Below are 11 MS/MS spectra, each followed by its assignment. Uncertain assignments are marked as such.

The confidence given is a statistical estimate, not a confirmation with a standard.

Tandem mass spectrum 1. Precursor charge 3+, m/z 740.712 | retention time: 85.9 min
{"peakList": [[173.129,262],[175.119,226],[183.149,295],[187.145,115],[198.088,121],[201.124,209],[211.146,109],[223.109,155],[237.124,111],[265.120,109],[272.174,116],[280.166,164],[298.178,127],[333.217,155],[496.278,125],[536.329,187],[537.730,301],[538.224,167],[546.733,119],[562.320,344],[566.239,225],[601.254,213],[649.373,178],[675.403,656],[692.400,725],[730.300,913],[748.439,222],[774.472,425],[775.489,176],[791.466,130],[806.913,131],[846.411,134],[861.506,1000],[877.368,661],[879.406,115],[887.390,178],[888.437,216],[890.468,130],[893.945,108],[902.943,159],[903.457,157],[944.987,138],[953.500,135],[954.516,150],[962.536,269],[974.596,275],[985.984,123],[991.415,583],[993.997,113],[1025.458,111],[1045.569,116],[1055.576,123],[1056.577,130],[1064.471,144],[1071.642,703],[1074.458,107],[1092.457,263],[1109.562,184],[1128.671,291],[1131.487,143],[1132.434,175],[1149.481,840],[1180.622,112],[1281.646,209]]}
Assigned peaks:
333.22,y3 +SVK
562.32,y5 +TQ
675.40,y6 +L
774.47,y7 +V
861.51,y8 +S
974.60,y9 +L
1071.64,y10 +P
536.33,y10^2
1128.67,y11 +G
601.25,b4
730.30,b5 +E
877.37,b6 +F
991.42,b7 +N
1092.46,b8 +T
546.73,b8^2
1149.48,b9 +G
1074.46,b8-18
537.73,b8-18^2
538.22,b8-17^2
566.24,b9-18^2
1064.47,a8
173.13,LS-28 internal
183.15,PL-28 internal
201.12,LS internal
211.15,PL internal
280.17,PLS-18 internal
298.18,PLS internal
Possible sequences:
- [Carbamidomethyl]-REEEEFNTGPLSVLTQSVK: speculative
- REEE[Carbamidomethyl]EFNTGPLSVLTQSVK: speculative
- RE[Carbamidomethyl]EEEFNTGPLSVLTQSVK: speculative
- REE[Carbamidomethyl]EEFNTGPLSVLTQSVK: speculative
These differ only in where the modification sits.

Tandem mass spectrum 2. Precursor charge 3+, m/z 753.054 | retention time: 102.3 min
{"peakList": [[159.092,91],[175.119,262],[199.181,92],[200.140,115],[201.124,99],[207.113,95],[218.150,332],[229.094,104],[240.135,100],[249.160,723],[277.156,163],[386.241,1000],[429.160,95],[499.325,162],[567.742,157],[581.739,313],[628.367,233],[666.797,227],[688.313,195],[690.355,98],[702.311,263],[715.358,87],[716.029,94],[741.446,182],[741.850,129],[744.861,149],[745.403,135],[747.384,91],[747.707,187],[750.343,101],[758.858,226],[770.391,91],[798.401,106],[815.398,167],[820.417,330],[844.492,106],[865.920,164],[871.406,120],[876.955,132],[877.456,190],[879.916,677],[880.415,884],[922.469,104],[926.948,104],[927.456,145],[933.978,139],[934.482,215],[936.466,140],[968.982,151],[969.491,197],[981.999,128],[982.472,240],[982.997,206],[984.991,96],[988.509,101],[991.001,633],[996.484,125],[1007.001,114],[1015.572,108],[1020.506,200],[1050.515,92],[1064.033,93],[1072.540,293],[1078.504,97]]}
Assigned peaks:
218.15,y2 +AK
386.24,y4 +PA
499.33,y5 +I
628.37,y6 +E
741.45,y7 +L
820.42,y15^2
876.96,y16^2 +I
933.98,y17^2 +N
991.00,y18^2 +N
1072.54,y19^2 +Y
715.36,y19^3
277.16,b2 +LY
200.14,y2-18
201.12,y2-17
982.00,y18-18^2
1064.03,y19-17^2
249.16,a2
747.38,p-17^3
240.14,PAA internal
877.46,y16^2 iso1
934.48,y17^2 iso1
Possible sequences:
- LYNNITFEELGALLEIPAAK and a calcium ion in place of two protons (+37.947 Da), position not fixed by the fragments: good

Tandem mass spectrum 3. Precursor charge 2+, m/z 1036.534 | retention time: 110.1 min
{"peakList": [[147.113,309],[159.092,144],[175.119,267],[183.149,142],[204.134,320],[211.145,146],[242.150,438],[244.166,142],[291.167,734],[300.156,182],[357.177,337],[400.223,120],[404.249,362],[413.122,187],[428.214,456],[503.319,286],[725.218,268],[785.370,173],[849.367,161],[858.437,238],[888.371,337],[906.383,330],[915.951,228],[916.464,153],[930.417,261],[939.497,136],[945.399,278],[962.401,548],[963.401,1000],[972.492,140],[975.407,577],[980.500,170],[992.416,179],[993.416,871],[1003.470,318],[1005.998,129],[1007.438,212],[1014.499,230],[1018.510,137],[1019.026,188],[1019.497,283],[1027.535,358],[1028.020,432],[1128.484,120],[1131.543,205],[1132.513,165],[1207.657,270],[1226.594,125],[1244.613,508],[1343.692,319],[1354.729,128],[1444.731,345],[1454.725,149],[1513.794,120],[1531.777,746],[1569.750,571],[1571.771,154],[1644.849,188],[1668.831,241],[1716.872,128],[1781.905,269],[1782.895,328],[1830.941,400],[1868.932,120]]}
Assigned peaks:
147.11,y1 +K
204.13,y2 +G
291.17,y3 +S
404.25,y4 +L
503.32,y5 +V
1003.47,y9
1131.54,y10 +Q
1244.61,y11 +L
1343.69,y12 +V
1444.73,y13 +T
1531.78,y14 +S
1644.85,y15 +L
858.44,y16^2 +A
915.95,y17^2 +D
242.15,b2 +IQ
357.18,b3 +D
428.21,b4 +A
1454.73,b13
1569.75,b14 +D
1668.83,b15 +V
1781.91,b16 +L
1868.93,b17 +S
1226.59,y11-18
400.22,a4
1027.54,p-18^2
1028.02,p-17^2
300.16,DAL internal
1782.90,b16 iso1
Possible sequences:
- IQDALSTVLQYAEDVLSGK with a sodium ion in place of a proton (+21.982 Da); the site is not settled: good

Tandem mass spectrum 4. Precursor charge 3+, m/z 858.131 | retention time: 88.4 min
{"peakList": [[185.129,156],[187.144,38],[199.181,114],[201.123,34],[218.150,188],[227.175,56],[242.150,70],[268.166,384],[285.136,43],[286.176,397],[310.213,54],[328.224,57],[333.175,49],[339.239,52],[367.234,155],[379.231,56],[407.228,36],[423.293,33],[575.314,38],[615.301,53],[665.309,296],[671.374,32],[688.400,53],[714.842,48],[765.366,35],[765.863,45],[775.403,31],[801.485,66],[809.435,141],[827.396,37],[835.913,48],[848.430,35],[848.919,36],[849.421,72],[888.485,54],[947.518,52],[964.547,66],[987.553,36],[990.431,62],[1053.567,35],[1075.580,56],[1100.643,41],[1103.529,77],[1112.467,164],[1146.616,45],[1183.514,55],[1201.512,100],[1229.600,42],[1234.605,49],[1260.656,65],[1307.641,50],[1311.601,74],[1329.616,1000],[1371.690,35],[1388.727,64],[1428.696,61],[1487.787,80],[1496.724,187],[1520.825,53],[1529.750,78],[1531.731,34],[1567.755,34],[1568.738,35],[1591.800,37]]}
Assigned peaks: -
Possible sequences: not identified

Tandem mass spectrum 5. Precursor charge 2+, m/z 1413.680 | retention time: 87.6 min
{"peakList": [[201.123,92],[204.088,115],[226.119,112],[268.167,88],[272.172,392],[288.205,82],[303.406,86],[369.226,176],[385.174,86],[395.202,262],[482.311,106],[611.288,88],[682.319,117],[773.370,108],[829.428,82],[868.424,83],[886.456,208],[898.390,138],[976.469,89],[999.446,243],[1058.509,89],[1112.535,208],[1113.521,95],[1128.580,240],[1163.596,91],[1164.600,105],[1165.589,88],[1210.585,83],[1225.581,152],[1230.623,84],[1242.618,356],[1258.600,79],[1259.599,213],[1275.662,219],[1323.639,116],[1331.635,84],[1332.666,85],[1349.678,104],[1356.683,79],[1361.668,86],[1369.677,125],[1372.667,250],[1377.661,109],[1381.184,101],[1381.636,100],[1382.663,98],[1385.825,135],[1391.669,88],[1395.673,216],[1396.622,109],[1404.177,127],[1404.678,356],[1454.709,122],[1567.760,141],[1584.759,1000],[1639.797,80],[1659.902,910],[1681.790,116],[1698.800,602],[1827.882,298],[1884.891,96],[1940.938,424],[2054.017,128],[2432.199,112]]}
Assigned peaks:
395.20,y3 +YGR
611.29,y5 +TD
682.32,y6 +A
898.39,y8 +SE
999.45,y9 +T
1112.54,y10 +L
1259.60,y11 +F
1372.67,y12 +L
1584.76,y14 +PD
1698.80,y15 +N
1940.94,y17 +LE
2054.02,y18 +I
773.37,b6
886.46,b7 +I
1128.58,b9 +LE
1242.62,b10 +N
1454.71,b12 +PD
2432.20,b21
1681.79,y15-17
1225.58,b10-17
1404.68,p-18^2
201.12,LS internal
Possible sequences:
- KLSE[Carbamidomethyl]EEILENPDLFLTSEATDYGR: speculative
- KLSEE[Carbamidomethyl]EILENPDLFLTSEATDYGR: speculative
- KLSEEE[Carbamidomethyl]ILENPDLFLTSEATDYGR: speculative
- K[Carbamidomethyl]LSEEEILENPDLFLTSEATDYGR: speculative
These differ only in where the modification sits.

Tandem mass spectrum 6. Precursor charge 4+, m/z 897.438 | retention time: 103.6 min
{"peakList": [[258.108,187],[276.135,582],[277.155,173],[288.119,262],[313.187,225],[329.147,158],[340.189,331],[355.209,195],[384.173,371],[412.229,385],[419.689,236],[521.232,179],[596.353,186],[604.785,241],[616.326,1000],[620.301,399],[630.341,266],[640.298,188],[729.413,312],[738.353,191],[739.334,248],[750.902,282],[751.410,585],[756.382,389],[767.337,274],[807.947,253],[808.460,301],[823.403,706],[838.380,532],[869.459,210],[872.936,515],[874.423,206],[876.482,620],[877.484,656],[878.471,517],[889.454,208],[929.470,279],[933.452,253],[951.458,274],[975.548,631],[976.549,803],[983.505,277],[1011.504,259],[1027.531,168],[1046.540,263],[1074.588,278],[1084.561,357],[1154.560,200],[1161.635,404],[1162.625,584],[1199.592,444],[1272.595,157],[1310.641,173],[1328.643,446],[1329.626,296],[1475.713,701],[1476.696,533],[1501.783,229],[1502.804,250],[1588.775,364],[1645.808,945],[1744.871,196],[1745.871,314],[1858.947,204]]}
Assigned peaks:
412.23,y3 +H[Carbamidomethyl]AK
596.35,y5 +AI
756.38,y6 +C[Carbamidomethyl]
869.46,y7 +L
983.51,y8 +N
1084.56,y9 +T
1199.59,y10 +D
1328.64,y11 +E
1475.71,y12 +F
738.35,y12^2
1588.78,y13 +L
1645.81,y14 +G
823.40,y14^2
1744.87,y15 +V
872.94,y15^2
929.47,y16^2 +L
1046.54,y18^2 +AY
1154.56,y20^2 +SE
276.14,b2 +FQ
521.23,b5 +SSA
620.30,b6 +V
767.34,b7 +M[Oxidation]
838.38,b8 +A
951.46,b9 +L
1310.64,y11-18
933.45,b9-18
258.11,QE internal
277.16,YL internal
288.12,EAS internal
313.19,ALQ internal
329.15,QEA internal
1745.87,y15 iso1
Possible sequences:
- FQSSAVM[Oxidation]ALQEASEAYLVGLFEDTNLC[Carbamidomethyl]AIH[Carbamidomethyl]AK: fair

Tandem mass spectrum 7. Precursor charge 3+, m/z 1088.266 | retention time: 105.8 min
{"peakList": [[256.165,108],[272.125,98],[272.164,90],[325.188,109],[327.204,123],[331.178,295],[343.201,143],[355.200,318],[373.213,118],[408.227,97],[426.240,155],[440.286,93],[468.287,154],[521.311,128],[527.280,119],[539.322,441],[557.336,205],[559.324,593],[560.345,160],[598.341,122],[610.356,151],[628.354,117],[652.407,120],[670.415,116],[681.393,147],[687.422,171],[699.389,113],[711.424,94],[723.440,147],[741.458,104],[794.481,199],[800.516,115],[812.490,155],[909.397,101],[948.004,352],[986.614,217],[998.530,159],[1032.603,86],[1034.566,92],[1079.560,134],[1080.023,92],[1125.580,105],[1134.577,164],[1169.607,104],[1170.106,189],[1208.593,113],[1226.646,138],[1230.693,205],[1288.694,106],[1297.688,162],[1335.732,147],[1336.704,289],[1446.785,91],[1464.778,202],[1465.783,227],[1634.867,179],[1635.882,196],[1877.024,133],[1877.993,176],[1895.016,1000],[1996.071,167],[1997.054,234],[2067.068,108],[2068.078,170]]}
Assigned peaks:
559.32,y4
687.42,y5 +K
800.52,y6 +L
986.61,y8 +SV
1335.73,y11 +SFD
1464.78,y12 +E
1634.87,y14 +GI
1895.02,y16 +PY
948.00,y16^2
1996.07,y17 +T
998.53,y17^2
2067.07,y18 +A
1169.61,y21^2 +AEA
373.21,b4
557.34,b6 +LA
670.42,b7 +I
741.46,b8 +A
812.49,b9 +A
331.18,y2-18
1230.69,y10-18
1446.79,y12-18
1877.99,y16-17
1125.58,y20-17^2
355.20,b4-18
468.29,b5-18
539.32,b6-18
652.41,b7-18
723.44,b8-18
794.48,b9-18
1997.05,b21-18
256.17,ALA internal
272.13,AEA internal
272.16,ISA internal
327.20,AIAA internal
343.20,SALA internal
1170.11,y21^2 iso1
1465.78,y12 iso1
1635.88,y14 iso1
2068.08,y18 iso1
Possible sequences:
- TISALAIAALAEAATPYGIESFDSVLKPLW[Oxidation]K: fair

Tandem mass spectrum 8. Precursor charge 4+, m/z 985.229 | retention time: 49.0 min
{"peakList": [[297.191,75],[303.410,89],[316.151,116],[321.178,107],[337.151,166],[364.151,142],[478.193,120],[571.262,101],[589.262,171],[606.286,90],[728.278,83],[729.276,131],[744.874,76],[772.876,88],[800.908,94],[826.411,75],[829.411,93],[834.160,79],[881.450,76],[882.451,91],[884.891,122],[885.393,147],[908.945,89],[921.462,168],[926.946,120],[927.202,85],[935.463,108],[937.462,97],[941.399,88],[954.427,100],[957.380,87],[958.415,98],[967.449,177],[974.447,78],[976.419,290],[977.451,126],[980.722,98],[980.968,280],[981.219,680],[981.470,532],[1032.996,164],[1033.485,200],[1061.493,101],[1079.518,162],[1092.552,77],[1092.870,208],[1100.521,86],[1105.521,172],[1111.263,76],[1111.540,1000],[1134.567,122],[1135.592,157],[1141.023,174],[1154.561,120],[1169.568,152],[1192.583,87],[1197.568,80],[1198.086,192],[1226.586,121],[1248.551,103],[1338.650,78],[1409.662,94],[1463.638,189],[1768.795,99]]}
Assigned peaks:
321.18,y3 +SSK
571.26,y5 +SY
1248.55,y11
1463.64,y13 +SQ
1768.80,y16 +PAH
884.89,y16^2
1033.00,y19^2 +PAK
1141.02,y21^2 +SE
1197.57,y22^2 +L
1111.54,y31^3
364.15,b3 +SFE
478.19,b4 +N
606.29,b5 +K
772.88,b14^2
829.41,b15^2 +L
937.46,b17^2 +SE
935.46,b26^3
589.26,b5-17
980.72,p-18^4
980.97,p-17^4
297.19,PAK internal
885.39,y16^2 iso1
981.22,p-17^4 iso1
981.47,p-17^4 iso2
Possible sequences:
- SFENKPPAH[Carbamidomethyl]IAASHLSEPAKPAHSQNQSNFSSYSSK: speculative
- SFENKPPAHIAASH[Carbamidomethyl]LSEPAKPAHSQNQSNFSSYSSK: speculative
These differ only in where the modification sits.

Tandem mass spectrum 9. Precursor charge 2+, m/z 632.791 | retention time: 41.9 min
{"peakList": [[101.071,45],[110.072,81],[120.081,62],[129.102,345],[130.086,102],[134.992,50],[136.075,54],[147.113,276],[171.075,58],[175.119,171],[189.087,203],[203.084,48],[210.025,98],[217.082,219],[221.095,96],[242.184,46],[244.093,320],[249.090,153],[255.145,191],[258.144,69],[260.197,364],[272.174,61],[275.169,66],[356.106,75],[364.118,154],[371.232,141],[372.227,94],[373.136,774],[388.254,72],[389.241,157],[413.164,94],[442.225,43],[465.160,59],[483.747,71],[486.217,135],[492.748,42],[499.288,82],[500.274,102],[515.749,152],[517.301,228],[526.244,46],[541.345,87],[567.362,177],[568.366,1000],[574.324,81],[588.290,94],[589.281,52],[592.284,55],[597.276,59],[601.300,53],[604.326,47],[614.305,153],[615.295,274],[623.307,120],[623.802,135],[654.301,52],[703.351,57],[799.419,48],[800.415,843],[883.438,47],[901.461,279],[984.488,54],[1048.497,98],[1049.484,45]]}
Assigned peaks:
147.11,y1 +K
275.17,y2 +Q
388.25,y3 +L
517.30,y4 +E
800.42,y6 +PE[Carbamidomethyl]
901.46,y7 +T
1048.50,y8 +M[Oxidation]
589.28,y9^2 +E
217.08,b2 +SE
364.12,b3 +M[Oxidation]
465.16,b4 +T
129.10,y1-18
130.09,y1-17
258.14,y2-17
371.23,y3-17
499.29,y4-18
500.27,y4-17
442.23,y7-18^2
515.75,y8-18^2
189.09,a2
413.16,PE[Carbamidomethyl]E internal
101.07,Imm-Q
Possible sequences:
- SEM[Oxidation]TPE[Carbamidomethyl]ELQK: fair
- SEM[Oxidation]TPEE[Carbamidomethyl]LQK: speculative
These differ only in where the modification sits.

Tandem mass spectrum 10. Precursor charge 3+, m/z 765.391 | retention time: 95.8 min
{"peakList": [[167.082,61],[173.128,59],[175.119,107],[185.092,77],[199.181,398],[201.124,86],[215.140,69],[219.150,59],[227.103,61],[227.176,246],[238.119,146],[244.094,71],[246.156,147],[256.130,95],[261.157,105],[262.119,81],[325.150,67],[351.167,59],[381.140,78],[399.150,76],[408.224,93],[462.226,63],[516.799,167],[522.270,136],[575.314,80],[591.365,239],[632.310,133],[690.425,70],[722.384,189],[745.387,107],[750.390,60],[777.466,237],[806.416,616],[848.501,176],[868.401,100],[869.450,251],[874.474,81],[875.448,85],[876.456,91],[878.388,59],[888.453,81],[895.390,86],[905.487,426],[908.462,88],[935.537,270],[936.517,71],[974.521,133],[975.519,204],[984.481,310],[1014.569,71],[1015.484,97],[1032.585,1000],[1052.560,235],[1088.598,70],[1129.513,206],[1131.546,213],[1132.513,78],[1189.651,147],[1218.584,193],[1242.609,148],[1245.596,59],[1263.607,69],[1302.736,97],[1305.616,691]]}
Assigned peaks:
261.16,y2 +NK
408.22,y3 +F
522.27,y4 +N
806.42,y7 +GNL
905.49,y8 +V
1052.56,y9 +F
868.40,b9
1015.48,b10 +F
1129.51,b11 +N
1242.61,b12 +L
888.45,y8-17
351.17,b4-18
201.12,a2
399.15,EGT[Dehydrated]E internal
632.31,PTTAFN internal
Possible sequences:
- VEGT[Dehydrated]EPTTAFNLFVGNLNFNK: speculative
- VE[Dehydrated]GTEPTTAFNLFVGNLNFNK: speculative
These differ only in where the modification sits.

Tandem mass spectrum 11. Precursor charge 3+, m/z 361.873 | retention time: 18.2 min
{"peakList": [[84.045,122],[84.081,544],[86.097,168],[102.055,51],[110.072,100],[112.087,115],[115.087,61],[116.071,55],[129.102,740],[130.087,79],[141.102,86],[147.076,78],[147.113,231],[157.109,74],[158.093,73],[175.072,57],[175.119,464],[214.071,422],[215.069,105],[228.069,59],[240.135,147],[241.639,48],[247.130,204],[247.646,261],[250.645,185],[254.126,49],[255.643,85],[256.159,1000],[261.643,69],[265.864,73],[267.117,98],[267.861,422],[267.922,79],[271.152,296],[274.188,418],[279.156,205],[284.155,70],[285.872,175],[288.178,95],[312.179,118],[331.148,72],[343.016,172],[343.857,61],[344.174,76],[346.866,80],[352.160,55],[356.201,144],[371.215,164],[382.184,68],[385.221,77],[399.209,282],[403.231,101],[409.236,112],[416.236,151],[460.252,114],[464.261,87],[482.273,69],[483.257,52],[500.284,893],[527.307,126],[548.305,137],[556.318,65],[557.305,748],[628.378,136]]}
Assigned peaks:
175.12,y1 +R
274.19,y2 +V
403.23,y3 +E
500.28,y4 +P
250.65,y4^2
271.15,b2 +RN
399.21,b3 +Q
157.11,y1-18
158.09,y1-17
385.22,y3-18
482.27,y4-18
483.26,y4-17
241.64,y4-18^2
254.13,b2-17
382.18,b3-17
284.16,b4-17^2
371.22,a3
356.20,p-17^3
84.05,Imm-E-18
102.06,Imm-E
112.09,Imm-R-17
Possible sequences:
- RNQK[Carbamidomethyl]PEVR: fair
- RNQKPE[Carbamidomethyl]VR: speculative
These differ only in where the modification sits.

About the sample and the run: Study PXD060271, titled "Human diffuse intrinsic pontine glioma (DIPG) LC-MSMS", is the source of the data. The sample derives from Homo sapiens. Protein cleavage by trypsin. These are HCD spectra acquired on Q Exactive HF.